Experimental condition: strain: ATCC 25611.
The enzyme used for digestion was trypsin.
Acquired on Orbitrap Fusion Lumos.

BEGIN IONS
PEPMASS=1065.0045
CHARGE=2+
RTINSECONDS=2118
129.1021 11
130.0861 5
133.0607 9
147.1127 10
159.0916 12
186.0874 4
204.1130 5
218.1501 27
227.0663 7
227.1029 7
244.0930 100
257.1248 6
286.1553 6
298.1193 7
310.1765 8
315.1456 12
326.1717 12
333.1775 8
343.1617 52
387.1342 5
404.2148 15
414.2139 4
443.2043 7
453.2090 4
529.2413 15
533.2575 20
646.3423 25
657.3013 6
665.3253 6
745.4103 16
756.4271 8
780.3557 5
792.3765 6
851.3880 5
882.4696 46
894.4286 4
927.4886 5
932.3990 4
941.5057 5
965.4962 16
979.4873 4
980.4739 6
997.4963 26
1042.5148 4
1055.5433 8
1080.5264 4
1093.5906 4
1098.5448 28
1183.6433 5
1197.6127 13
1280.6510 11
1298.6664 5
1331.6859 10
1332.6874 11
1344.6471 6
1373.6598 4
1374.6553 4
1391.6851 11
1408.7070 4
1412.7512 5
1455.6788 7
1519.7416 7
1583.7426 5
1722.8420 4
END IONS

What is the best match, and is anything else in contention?
DQVWQQM(+15.99)VTN(+0.98)HVLEADAK
How sure: near certain

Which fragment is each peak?
244.0930 b2; 343.1617 b3; 882.4696 y8; 1098.5448 y10; 218.1501 y2; 997.4963 y9; 646.3423 y6; 533.2575 y5; 745.4103 y7; 404.2148 y4; 529.2413 b4; 1197.6127 y11; 159.0916 immonium W; 315.1456 int WQ; 1280.6510 y12-64; 129.1021 y1-18; 147.1127 y1; 333.1775 y3; 443.2043 int WQQ; 227.0663 b2-17; 1455.6788 y13-17; 1344.6471 y12; 286.1553 int VW; 257.1248 int QQ; 980.4739 y9-17; 792.3765 y14-17(2+); 657.3013 b5; 130.0861 y1-17; 1583.7426 y14-17; 979.4873 y9-18; 414.2139 int QVW; 1722.8420 y15-64; 1408.7070 y13-64; 1080.5264 y10-18; 453.2090 int VTN(+0.98)H; 932.3990 b7